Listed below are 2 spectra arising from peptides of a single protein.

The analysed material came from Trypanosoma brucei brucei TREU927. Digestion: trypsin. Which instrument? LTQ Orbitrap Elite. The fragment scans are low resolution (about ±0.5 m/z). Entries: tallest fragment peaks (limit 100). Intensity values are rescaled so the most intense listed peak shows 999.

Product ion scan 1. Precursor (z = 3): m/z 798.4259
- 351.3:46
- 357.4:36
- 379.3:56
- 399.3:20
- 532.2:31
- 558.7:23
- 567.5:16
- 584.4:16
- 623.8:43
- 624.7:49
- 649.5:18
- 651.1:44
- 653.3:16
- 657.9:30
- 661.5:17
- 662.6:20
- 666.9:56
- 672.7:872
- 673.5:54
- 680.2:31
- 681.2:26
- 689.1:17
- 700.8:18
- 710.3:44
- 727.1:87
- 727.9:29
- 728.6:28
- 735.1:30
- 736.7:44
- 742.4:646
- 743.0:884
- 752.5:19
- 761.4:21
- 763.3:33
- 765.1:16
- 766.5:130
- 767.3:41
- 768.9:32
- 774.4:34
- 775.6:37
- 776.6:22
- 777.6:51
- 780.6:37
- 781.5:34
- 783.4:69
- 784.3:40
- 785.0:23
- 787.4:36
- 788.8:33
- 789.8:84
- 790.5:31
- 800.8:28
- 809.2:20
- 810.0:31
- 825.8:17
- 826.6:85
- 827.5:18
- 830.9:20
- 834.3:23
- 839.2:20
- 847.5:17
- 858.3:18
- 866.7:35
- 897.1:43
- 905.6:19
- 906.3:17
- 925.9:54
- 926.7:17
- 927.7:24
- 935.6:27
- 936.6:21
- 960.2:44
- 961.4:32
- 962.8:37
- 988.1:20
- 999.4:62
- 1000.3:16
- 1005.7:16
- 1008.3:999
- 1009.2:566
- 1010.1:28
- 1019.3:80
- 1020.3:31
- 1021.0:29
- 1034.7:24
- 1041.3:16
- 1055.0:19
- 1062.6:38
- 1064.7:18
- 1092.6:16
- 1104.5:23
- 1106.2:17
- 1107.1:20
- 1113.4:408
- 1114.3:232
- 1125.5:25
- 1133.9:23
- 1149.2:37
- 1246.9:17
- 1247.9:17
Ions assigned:
y3: 357.4
y7: 826.6
y9: 1062.6
y15^2+: 866.7
y18^2+: 1008.3
y18^3+: 672.7
y20^2+: 1113.4
y20^3+: 742.4
y21^3+: 766.5
b4: 379.3
b8: 777.6
b14^2+: 735.1
b19^2+: 1019.3
y7 13C: 827.5
Possible sequences:
1. PAPLPGEDQKNPSHVVC[+57.0215]PLPLK: 99%

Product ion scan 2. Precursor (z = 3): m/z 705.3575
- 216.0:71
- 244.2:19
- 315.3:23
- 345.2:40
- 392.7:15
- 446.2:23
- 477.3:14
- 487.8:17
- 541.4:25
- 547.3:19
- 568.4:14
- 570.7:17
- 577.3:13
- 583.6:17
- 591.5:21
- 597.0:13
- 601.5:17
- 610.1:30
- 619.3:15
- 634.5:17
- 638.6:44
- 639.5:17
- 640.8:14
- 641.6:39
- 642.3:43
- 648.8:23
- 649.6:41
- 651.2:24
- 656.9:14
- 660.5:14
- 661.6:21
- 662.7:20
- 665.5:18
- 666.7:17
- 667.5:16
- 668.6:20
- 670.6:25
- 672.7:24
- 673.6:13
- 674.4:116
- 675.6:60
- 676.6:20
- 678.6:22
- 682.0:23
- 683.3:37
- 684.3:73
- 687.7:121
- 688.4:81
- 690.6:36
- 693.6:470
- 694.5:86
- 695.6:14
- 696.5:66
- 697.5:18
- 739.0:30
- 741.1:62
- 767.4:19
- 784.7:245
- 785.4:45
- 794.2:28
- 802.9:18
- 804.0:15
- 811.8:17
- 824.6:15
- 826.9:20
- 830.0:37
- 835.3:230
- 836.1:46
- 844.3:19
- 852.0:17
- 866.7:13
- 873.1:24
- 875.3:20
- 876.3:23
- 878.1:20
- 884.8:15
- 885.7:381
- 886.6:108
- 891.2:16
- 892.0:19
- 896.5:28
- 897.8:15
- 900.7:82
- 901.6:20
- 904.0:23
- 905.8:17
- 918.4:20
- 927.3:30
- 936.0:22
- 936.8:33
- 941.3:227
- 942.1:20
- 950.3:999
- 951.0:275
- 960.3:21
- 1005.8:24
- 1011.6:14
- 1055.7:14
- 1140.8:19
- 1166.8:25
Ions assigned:
y3: 315.3
y5: 541.4
y6: 638.6
y8: 896.5
y13^2+: 741.1
y14^2+: 784.7
y16^2+: 885.7
y17^2+: 950.3
b2: 216.0
b3: 345.2
b4: 446.2
b12^2+: 674.4
b13^2+: 739.0
b16^2+: 900.7
b17^2+: 936.0
y17-18^2+: 941.3
b7-17: 688.4
y15^2+ or b15-18^2+: 835.3
y6 13C: 639.5
Possible sequences:
1. SQETTSALREDEEPLIAPK: 99%

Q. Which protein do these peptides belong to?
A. RNA editing associated helicase 2 (REH2, Q581T1).